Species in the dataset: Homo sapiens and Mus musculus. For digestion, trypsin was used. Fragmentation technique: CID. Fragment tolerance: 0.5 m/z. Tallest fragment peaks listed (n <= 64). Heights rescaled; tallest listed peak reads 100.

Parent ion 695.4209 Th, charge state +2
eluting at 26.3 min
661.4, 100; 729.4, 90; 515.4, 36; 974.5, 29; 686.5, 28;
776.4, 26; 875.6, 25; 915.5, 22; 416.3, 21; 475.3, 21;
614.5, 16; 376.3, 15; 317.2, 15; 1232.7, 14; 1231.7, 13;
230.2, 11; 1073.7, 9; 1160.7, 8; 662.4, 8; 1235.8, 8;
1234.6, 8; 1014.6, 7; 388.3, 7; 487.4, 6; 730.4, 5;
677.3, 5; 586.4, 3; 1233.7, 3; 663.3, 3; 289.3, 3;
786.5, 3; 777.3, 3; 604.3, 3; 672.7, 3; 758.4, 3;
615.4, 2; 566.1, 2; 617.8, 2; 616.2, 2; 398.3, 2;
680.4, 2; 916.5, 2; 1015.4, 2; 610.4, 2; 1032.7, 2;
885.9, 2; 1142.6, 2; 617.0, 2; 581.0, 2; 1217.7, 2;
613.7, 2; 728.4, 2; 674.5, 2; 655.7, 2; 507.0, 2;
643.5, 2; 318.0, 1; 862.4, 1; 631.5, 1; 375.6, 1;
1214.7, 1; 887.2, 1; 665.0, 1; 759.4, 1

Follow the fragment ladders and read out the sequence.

The precursor ion at m/z 695.4209 carries charge 2+, so its neutral mass is 1388.827 Da.

Take water plus a proton (19.018) as the start and read the y series from the C-terminus:
y1 376.3: +357.3 = K(+229.16)
y2 475.3: +99.0 = V
y3 604.3: +129.0 = E
y4 661.4: +57.1 = G
y5 776.4: +115.0 = D
y6 875.6: +99.2 = V
y7 974.5: +98.9 = V
y8 1073.7: +99.2 = V
From the last y ion to the whole peptide (MH+): 316.1 = S with the terminal +229.16

Take a proton (1.007) as the start and read the b series from the N-terminus:
b1 317.2: +316.2 = S with the terminal +229.16
b2 416.3: +99.1 = V
b3 515.4: +99.1 = V
b4 614.5: +99.1 = V
b5 729.4: +114.9 = D
b6 786.5: +57.1 = G
b7 915.5: +129.0 = E
b8 1014.6: +99.1 = V
What is left from the last b ion to MH+ less water: 357.2 = K(+229.16)

The match is [TMT6plex]-SVVVDGEVK[TMT6plex] (calculated mass 1388.828 Da).

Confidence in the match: 0.99
Assigned peaks: 289.3 a1 | 317.2 b1 | 376.3 y1 | 388.3 a2 | 398.3 b2-H2O | 416.3 b2 | 475.3 y2 | 487.4 a3 | 515.4 b3 | 604.3 y3 | 614.5 b4 | 615.4 b4+i | 661.4 y4 | 662.4 y4+i | 686.5 parent-H2O^2 | 729.4 b5 | 730.4 b5+i | 776.4 y5 | 777.3 y5+i | 786.5 b6 | 875.6 y6 | 915.5 b7 | 916.5 b7+i | 974.5 y7 | 1014.6 b8 | 1015.4 b8+i | 1073.7 y8